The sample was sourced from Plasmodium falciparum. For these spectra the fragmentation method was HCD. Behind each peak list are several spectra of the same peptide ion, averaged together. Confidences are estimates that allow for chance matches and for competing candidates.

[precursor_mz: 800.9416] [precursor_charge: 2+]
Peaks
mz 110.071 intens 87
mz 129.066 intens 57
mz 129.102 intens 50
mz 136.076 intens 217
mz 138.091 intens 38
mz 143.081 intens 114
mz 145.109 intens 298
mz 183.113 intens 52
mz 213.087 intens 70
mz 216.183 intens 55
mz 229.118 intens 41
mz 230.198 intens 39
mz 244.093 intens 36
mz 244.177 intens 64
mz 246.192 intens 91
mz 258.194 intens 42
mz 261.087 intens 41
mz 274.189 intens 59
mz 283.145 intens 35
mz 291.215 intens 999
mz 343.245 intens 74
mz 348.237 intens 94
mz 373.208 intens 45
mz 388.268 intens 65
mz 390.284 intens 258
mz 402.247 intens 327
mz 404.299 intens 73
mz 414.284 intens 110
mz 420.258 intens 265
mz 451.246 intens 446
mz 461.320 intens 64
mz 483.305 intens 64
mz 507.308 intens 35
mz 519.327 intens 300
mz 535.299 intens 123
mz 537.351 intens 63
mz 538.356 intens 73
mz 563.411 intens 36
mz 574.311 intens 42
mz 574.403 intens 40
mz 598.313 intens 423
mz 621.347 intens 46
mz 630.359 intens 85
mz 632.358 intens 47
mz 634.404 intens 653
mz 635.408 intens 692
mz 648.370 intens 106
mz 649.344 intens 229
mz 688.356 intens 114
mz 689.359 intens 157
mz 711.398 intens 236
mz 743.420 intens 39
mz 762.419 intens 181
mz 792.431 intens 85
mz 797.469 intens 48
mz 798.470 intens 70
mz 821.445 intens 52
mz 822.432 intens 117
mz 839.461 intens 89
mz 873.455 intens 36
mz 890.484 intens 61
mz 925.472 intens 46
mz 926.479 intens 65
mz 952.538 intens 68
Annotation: 291.215 -> y1, 451.246 -> y2, 598.313 -> y3, 711.398 -> y4, 839.461 -> y5, 952.538 -> y6, 258.194 -> b1, 535.299 -> b3, 649.344 -> b4, 762.419 -> b5, 890.484 -> b6, 274.189 -> y1-NH3, 822.432 -> y5-NH3, 873.455 -> b6-NH3, 230.198 -> a1, 507.308 -> a3, 621.347 -> a4, 792.431 -> parent-NH3++, 136.076 -> imm(Y), 145.109 -> tag ion
Top hit: [iTRAQ4plex]-IYNNLQLFC[Carbamidomethyl]K[iTRAQ4plex]
Chance of being right: 99%
Formula: C68[13C]6H117N17[15N]2O18S
Calculated monoisotopic mass: 1599.8687 Da
Backbone bonds with an ion: 8 of 9
Residues the ladder does not order: Y2-N3